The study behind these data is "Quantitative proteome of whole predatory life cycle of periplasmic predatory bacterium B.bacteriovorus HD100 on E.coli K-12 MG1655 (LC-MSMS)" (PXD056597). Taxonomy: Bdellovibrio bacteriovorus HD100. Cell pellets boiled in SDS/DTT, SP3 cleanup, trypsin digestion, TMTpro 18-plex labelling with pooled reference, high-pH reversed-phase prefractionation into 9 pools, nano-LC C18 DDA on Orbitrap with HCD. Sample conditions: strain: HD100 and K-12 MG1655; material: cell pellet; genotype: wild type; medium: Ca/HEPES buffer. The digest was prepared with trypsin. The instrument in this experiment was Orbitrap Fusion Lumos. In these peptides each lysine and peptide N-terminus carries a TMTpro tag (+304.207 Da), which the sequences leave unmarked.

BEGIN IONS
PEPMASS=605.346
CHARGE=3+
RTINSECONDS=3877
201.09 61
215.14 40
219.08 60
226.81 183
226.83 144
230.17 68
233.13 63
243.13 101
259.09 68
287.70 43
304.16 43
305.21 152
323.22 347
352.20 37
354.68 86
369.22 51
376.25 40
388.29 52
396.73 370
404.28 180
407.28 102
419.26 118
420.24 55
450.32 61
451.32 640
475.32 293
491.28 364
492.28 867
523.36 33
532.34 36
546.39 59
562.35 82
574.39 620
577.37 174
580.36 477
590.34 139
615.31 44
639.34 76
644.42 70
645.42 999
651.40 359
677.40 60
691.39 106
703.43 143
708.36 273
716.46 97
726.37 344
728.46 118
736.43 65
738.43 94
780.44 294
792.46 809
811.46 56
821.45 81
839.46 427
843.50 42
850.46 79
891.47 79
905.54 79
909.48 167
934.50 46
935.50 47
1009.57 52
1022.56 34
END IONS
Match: VAVAM[Oxidation]IEEAEK, probability 0.99
PTMs: oxidation on M5
Formula: C67[13C]14H138N14[15N]4O25S
Monoisotopic mass: 1813.0152 Da
Cleavages seen: 10 of 10
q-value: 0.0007
Organism: Bdellovibrio bacteriovorus
Observed mass: 1813.016 Da
Residues whose order the peaks leave open: none
Labelled peaks: [(201.09, "EA internal"), (215.14, "IE-CO internal"), (219.08, "AM[Oxidation] internal"), (243.13, "IE internal"), (259.09, "EE internal"), (305.21, "intact tag"), (404.28, "b1"), (451.32, "y1"), (475.32, "b2"), (546.39, "a3"), (562.35, "y2-H2O"), (574.39, "b3"), (580.36, "y2"), (645.42, "b4"), (651.40, "y3"), (728.46, "b5-CH4SO"), (780.44, "y4"), (792.46, "b5"), (891.47, "y5-H2O"), (905.54, "b6"), (909.48, "y5"), (1022.56, "y6")]